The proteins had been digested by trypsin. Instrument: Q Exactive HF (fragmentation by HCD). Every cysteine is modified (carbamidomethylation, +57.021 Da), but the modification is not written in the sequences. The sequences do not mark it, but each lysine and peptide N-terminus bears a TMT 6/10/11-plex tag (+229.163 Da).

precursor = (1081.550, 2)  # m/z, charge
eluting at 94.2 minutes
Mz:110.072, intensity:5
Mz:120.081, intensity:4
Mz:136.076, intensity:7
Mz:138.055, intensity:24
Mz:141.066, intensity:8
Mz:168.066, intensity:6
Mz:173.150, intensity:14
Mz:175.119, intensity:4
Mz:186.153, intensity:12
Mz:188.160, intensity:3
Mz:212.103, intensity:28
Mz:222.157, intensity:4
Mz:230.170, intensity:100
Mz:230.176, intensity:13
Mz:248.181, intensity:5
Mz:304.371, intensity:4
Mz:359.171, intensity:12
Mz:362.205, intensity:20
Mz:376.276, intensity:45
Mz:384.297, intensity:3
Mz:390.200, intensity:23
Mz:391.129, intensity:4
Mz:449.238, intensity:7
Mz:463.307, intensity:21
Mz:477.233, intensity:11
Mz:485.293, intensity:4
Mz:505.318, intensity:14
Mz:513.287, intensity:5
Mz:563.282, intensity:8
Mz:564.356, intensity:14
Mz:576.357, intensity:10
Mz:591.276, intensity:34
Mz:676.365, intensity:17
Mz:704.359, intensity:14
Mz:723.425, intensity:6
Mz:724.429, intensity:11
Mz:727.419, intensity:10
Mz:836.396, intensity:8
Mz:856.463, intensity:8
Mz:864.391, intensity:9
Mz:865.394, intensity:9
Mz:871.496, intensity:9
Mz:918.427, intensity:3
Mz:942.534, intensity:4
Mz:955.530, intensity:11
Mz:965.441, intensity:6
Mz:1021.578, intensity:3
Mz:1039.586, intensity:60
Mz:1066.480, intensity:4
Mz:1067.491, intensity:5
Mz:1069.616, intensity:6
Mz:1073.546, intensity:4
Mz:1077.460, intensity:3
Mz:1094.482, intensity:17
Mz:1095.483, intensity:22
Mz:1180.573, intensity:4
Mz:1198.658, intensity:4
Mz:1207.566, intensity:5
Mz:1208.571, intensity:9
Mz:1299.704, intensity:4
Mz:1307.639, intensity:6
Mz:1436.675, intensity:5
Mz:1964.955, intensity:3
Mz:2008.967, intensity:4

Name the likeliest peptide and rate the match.
1. CSNLCTEIVEYTSK, 0.99

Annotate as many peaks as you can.
* 136.076 = immonium Y
* 230.170 = whole tag
* 362.205 = a1+
* 376.276 = y1+
* 390.200 = b1+
* 391.129 = internal CTE
* 449.238 = a2+
* 463.307 = y2+
* 477.233 = b2+
* 563.282 = a3+
* 564.356 = y3+
* 591.276 = b3+
* 676.365 = a4+
* 704.359 = b4+
* 727.419 = y4+
* 836.396 = a5+
* 856.463 = y5+
* 864.391 = b5+
* 865.394 = b5+ iso1
* 955.530 = y6+
* 965.441 = b6+
* 1066.480 = a7+
* 1067.491 = a7+ iso1
* 1077.460 = b7-NH3+
* 1094.482 = b7+
* 1095.483 = b7+ iso1
* 1207.566 = b8+

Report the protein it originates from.
Ribonucleoside-diphosphate reductase large subunit (RRM1, P23921), residues 425 to 438.

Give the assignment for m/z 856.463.
The identity of the m/z 856.463 peak is y5+: the last 5 residues (EYTSK), charge 1+.